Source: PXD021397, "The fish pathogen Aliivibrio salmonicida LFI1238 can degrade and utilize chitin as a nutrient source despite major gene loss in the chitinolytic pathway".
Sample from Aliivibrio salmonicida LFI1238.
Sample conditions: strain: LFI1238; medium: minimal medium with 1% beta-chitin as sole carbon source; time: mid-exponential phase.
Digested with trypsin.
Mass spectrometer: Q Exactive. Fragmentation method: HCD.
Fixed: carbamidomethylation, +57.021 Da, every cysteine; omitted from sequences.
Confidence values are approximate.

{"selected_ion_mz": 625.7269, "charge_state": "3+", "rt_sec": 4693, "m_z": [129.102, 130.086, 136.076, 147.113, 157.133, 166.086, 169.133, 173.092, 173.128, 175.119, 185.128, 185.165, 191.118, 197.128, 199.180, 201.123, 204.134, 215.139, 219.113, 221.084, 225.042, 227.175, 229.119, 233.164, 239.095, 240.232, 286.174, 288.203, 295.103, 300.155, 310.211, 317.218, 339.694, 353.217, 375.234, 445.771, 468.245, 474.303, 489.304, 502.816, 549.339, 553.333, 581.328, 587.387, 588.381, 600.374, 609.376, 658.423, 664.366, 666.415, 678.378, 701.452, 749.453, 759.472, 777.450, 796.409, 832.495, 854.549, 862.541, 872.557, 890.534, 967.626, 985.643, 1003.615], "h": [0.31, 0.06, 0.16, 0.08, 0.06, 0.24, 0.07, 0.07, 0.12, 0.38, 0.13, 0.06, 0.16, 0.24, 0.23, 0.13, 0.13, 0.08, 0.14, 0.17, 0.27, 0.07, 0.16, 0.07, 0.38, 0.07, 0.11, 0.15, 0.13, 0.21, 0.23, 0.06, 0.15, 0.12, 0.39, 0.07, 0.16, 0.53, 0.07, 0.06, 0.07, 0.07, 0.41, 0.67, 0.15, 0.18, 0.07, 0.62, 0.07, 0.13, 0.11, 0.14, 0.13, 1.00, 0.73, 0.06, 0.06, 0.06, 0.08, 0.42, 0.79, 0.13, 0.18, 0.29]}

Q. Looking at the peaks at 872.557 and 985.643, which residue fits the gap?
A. A residue mass of 113.084, that of leucine or isoleucine (L/I), matches the observed gap of 113.086.

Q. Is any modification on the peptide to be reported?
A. Yes, namely cyclisation to pyroglutamate on the N-terminus.

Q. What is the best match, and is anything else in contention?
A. {"(pyro)-QIKDIPVILLTALVSIR": "99%"}

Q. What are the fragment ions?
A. 157.13 = internal AL-CO, 173.09 = internal TA, 173.13 = internal SI-CO, 175.12 = y1, 185.13 = internal AL, 197.13 = a2, 199.18 = internal IL-CO, 201.12 = internal SI, 215.14 = internal LT, 227.18 = internal IL, 229.12 = internal DI, 286.17 = internal LTA, 288.20 = y2, 310.21 = internal IPV, 339.69 = b6²⁺, 353.22 = b3, 375.23 = y3, 445.77 = b8²⁺, 468.25 = b4, 474.30 = y4, 553.33 = a5, 581.33 = b5, 587.39 = y5, 600.37 = b11-H2O²⁺, 609.38 = b11²⁺, 658.42 = y6, 678.38 = b6, 749.45 = a7, 759.47 = y7, 777.45 = b7, 854.55 = y8-H2O, 862.54 = a8, 872.56 = y8, 890.53 = b8, 967.63 = y9-H2O, 985.64 = y9, 1003.62 = b9

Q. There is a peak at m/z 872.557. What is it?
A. Assignment for m/z 872.557: y8, i.e. the last 8 residues (LTALVSIR), charge 1+.

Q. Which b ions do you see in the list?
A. b3, b4, b5, b6, b7, b8, b9 and b11.